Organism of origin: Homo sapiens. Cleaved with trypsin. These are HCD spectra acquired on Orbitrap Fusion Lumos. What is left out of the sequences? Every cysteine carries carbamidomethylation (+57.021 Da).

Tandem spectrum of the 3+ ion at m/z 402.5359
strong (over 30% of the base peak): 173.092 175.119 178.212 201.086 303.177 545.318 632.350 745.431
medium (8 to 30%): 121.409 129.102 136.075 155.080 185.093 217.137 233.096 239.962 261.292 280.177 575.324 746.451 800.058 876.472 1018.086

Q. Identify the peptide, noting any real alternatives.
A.
1. AEEMLSK[GG]QR - very strong, 99%

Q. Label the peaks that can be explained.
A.
a2+: 173.092
y1+: 175.119
b2+: 201.086
y2+: 303.177
y3+: 545.318
y4+: 632.350
y5+: 745.431
y6+: 876.472

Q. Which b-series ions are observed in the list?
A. b2.

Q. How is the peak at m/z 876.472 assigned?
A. The ion y6+ gives the peak at m/z 876.472; it corresponds to the last 6 residues (MLSKQR), charge 1+.

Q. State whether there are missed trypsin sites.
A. None present.